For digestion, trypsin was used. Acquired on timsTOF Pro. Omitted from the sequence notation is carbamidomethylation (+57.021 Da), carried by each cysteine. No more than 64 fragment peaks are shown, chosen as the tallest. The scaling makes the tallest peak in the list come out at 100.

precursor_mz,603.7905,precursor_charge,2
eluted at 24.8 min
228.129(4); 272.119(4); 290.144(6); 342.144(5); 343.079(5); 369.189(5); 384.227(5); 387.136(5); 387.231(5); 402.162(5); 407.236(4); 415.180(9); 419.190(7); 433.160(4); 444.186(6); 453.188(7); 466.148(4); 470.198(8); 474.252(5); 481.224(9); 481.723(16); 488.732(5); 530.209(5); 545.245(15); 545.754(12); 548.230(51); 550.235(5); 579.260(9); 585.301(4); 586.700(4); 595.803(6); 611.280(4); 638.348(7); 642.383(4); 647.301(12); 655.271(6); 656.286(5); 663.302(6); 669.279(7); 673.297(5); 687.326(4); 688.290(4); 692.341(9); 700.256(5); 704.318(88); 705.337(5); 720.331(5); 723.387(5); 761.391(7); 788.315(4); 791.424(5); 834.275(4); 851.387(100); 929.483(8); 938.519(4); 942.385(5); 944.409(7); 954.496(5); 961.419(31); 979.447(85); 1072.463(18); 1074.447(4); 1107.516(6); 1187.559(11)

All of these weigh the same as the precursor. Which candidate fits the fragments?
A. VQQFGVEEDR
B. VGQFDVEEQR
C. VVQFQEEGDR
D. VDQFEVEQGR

Answer: A
Matched fragment ions of the b and y series: 8 for A, 1 for B, 2 for C and 1 for D.

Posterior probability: 99%
Annotated peaks: 290.144 (y2); 402.162 (y3-NH3); 415.180 (internal-GVEE); 419.190 (y3); 481.224 (y8-H2O²⁺); 481.723 (y8-NH3²⁺); 545.245 (y9-H2O²⁺); 548.230 (y4); 647.301 (y5); 704.318 (y6); 851.387 (y7); 961.419 (y8-H2O); 979.447 (y8); 1107.516 (y9)